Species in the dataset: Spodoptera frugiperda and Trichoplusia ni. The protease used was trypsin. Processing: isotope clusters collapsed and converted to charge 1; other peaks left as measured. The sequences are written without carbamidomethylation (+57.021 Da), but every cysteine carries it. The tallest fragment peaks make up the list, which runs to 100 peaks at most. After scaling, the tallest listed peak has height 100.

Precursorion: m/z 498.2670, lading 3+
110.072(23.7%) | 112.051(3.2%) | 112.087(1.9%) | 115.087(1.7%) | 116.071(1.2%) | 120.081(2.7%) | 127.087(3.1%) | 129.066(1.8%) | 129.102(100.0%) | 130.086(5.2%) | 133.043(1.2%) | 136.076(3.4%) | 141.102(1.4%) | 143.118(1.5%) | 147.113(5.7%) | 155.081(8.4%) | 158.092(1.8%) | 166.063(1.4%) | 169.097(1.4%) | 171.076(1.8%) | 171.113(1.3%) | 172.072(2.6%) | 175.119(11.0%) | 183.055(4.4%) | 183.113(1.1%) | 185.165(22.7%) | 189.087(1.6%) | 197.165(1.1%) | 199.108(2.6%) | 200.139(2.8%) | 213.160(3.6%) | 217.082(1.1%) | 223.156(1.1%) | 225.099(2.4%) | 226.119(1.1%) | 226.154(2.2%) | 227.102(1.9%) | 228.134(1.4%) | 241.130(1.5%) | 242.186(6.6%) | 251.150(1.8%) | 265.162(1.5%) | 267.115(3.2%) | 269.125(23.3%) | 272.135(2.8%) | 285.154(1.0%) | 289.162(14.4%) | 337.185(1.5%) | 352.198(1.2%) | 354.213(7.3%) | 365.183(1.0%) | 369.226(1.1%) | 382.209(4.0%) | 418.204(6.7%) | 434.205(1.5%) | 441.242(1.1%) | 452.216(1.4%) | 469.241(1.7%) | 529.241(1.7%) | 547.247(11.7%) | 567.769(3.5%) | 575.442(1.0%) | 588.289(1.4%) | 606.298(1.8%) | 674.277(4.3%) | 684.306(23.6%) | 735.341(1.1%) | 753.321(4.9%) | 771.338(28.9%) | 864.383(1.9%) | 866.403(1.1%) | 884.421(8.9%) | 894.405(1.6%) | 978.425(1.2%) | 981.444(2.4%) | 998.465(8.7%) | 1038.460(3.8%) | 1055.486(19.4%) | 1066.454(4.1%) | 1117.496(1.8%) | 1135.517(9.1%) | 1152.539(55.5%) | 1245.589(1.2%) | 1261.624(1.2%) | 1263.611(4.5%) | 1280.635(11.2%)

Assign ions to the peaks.
  110.072 Imm-H
  112.087 Imm-R-NH3
  127.087 int(PG-CO)
  155.081 int(PG)
  158.092 y1-NH3
  172.072 int(GN)
  175.119 y1
  185.165 a2
  200.139 int(NL-CO)
  213.160 b2
  225.099 int(SH)
  226.154 int(KP)
  228.134 int(NL)
  242.186 int(LK)
  269.125 int(PGN)
  272.135 y2-NH3
  285.154 int(GNL)
  289.162 y2
  382.209 int(PGNL)
  418.204 y3
  434.205 y7-NH3^2+
  469.241 int(PGNLS)
  529.241 y4-H2O
  547.247 y4
  567.769 y10-H2O^2+
  606.298 int(PGNLSH)
  684.306 y5
  753.321 y6-H2O
  771.338 y6
  866.403 y7-H2O
  884.421 y7
  981.444 y8-NH3
  998.465 y8
  1038.460 y9-NH3
  1055.486 y9
  1135.517 y10-NH3
  1152.539 y10
  1263.611 y11-NH3
  1280.635 y11

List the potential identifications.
{"VLKPGNLSHEENR": 0.99}

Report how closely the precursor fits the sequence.
The error is -0.1 ppm relative to the theoretical m/z of 498.2671.